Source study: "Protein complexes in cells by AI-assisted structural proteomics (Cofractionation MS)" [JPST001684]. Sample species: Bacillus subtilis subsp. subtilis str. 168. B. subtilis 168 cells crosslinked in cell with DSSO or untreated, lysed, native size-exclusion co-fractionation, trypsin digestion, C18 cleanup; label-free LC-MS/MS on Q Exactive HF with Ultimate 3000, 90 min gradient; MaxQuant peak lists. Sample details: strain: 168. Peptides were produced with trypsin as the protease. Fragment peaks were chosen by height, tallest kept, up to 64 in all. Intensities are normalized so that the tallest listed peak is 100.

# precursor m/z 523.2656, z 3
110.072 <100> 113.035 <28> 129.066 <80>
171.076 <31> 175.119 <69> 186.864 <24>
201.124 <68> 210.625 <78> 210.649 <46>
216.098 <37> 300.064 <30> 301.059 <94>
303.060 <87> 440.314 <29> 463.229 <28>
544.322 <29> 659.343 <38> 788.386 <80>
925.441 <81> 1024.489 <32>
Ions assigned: 175.119 = y_1, 544.322 = y_5, 659.343 = y_6, 788.386 = y_7, 925.441 = y_8, 463.229 = y_8++, 216.098 = b_2, 1024.489 = b_9, 201.124 = internal TV, 110.072 = H immonium
First choice: TNQTVVHEDNAAIR
Conf.: high, 90%
Modified residues: none
Chemical formula: C64H106N22O24
Theoretical neutral mass: 1566.7750 Da
Share of listed intensity explained: 52%
Bonds covered: 6 of 13
Protein: Large ribosomal subunit protein uL30 (rpmD, P19947)
Neutral mass: 1566.775 Da
Order not shown by the fragments: T1-N2, Q3-V6, N10-I13